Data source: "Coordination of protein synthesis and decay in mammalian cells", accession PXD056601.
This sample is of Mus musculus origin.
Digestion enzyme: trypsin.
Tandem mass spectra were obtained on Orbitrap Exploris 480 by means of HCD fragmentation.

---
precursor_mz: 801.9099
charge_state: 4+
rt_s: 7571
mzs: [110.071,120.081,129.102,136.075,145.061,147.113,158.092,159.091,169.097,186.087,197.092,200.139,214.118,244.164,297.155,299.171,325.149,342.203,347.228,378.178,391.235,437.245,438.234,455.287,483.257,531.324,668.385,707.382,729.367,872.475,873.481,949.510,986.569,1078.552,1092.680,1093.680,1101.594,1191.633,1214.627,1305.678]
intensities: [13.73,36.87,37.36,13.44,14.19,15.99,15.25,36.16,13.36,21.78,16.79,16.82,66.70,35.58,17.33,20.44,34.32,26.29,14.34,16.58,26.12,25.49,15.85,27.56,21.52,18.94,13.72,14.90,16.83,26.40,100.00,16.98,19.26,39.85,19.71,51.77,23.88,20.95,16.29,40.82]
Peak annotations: 531.324 y5+, 668.385 y6+ +H, 872.475 y8+ +GF, 1214.627 y11+ +NDL, 729.367 y13++ +GW, 145.061 b2+ +SG, 158.092 y1-NH3+, 110.071 Imm-H, 120.081 Imm-F, 159.091 Imm-W
Top hit: SGATQPPHVVFVLADDLGWNDLGFHGSVIR, 0.60